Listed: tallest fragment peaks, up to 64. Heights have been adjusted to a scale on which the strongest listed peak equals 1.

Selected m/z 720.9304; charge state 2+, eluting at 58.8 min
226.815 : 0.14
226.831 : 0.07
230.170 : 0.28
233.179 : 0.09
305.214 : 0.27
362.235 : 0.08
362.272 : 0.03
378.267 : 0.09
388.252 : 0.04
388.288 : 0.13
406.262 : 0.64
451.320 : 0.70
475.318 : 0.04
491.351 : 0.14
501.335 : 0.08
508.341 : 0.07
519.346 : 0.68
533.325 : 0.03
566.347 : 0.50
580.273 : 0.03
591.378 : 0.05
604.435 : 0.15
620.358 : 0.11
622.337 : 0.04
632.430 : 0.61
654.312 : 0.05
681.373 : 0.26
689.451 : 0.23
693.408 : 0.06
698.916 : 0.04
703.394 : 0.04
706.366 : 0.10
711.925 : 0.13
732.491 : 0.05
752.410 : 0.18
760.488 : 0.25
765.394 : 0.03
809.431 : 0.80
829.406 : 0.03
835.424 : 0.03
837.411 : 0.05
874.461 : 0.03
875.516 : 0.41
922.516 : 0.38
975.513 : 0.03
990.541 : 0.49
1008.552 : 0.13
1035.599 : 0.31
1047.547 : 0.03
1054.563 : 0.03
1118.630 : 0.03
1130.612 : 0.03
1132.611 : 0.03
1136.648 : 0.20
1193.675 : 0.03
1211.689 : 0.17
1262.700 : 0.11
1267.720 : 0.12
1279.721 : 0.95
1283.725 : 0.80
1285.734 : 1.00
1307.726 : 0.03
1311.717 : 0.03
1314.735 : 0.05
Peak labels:
tag ion: 305.214
a(1): 378.267
b(1): 406.262
y(1): 451.320
a(2): 491.351
b(2)-18: 501.335
b(2): 519.346
y(2): 566.347
a(3): 604.435
b(3): 632.430
y(3): 681.373
b(4): 689.451
parent-18^2+: 711.925
a(5): 732.491
y(4): 752.410
b(5): 760.488
y(5): 809.431
b(6): 875.516
y(6): 922.516
b(7): 990.541
y(7): 1035.599
Call: [TMTpro]-TLLGADDK[TMTpro] [99%]
Chemical formula: C51[13C]14H111N11[15N]4O20
Error: -1.3 ppm
Explained intensity: 57%
Cleavages seen: 7 of 7
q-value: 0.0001
Stretches of unproven order: none

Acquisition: enzyme=trypsin. The peptides were measured on Orbitrap Fusion Lumos.